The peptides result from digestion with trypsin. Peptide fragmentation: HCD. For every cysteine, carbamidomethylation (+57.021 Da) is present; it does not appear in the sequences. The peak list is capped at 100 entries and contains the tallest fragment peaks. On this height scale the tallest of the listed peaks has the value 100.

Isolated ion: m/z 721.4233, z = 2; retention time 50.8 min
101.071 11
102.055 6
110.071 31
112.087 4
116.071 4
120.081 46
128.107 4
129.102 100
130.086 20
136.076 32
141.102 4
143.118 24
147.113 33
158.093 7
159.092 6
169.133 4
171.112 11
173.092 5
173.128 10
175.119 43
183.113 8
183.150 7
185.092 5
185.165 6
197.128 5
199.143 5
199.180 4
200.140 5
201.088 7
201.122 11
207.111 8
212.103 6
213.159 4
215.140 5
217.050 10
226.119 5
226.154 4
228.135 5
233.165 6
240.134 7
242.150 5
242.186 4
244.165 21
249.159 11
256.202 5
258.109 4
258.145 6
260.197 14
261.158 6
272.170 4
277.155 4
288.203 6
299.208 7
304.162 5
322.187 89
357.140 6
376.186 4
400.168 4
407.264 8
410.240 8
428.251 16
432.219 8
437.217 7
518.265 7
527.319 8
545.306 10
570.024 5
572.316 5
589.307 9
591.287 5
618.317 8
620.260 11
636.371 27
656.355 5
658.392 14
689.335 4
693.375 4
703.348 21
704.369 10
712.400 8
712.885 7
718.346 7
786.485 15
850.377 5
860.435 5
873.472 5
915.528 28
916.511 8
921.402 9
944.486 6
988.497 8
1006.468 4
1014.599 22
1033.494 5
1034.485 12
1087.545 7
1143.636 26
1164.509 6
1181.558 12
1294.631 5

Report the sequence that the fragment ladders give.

From precursor m/z 721.4233 and charge 2+, the neutral mass comes to 1440.832 Da.

The y ladder begins at 19.018 (water plus a proton) and is read from the C-terminus:
y1 175.119: +156.101 = R
y2 304.162: +129.043 = E
y3 432.219: +128.057 = Q
y4 545.306: +113.087 = L/I
y5 658.392: +113.086 = L/I
y6 786.485: +128.093 = K
y7 915.528: +129.043 = E
y8 1014.599: +99.071 = V
y9 1143.636: +129.037 = E
Gap from the last y ion to MH+: 298.20 = a gap that this step does not resolve

b series, reading in from the N-terminus, initial value a proton (1.007):
b2 171.112: +170.105 = perhaps A + V, or G + L/I (order unknown)
b3 299.208: +128.096 = K
b4 428.251: +129.043 = E
b5 527.319: +99.068 = V
b6 656.355: +129.036 = E

Reading, N- to C-terminus: [gap 170.105]KEVEKLLQER (unresolved stretches are given as masses). Read L as L or I.

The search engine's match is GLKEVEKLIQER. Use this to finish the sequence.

170.105 = GL (calculated 170.106)
Total: 1440.830 Da calculated, 1440.832 Da from the precursor.

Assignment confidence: 99%
Ions assigned: 175.119 = y1, 304.162 = y2, 432.219 = y3, 545.306 = y4, 658.392 = y5, 786.485 = y6, 915.528 = y7, 1014.599 = y8, 1143.636 = y9, 572.316 = y9^2, 636.371 = y10^2, 171.112 = b2, 299.208 = b3, 428.251 = b4, 527.319 = b5, 656.355 = b6, 158.093 = y1-NH3, 410.240 = b4-H2O, 143.118 = a2, 101.071 = imm(Q), 102.055 = imm(E), 112.087 = imm(R-NH3)